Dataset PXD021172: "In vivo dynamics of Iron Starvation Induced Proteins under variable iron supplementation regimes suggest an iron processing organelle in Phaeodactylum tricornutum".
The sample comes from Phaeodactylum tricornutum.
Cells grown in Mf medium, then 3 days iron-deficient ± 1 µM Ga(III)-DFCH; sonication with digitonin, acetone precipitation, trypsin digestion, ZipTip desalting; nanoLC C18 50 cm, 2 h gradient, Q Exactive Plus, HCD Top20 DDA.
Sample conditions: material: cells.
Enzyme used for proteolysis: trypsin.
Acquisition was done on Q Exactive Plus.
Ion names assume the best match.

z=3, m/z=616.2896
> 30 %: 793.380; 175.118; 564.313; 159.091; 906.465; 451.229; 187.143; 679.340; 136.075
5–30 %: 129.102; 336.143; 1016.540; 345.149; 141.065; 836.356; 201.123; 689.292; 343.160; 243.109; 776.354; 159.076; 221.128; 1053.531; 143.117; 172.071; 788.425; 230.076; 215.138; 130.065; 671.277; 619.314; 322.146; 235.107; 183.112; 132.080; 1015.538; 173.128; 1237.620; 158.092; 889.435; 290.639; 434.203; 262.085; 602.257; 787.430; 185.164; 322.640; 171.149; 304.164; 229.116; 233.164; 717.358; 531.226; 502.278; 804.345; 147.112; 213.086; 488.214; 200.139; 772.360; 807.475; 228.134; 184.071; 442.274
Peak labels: y1 175.12, y2 304.16, y3 451.23, y4 564.31, y5 679.34, y6 793.38, y7 906.47, y8 1053.53, b2 262.09, y1-NH3 158.09, y3-NH3 434.20, y6-NH3 776.35, y7-NH3 889.44, int. IND 343.16
Top candidate: [Carbamidomethyl]-GM[Oxidation]SIMNSFINDIFER (65%); or [Carbamidomethyl]-GMSIM[Oxidation]NSFINDIFER (15%)
Too few site-determining ions to place the modification firmly.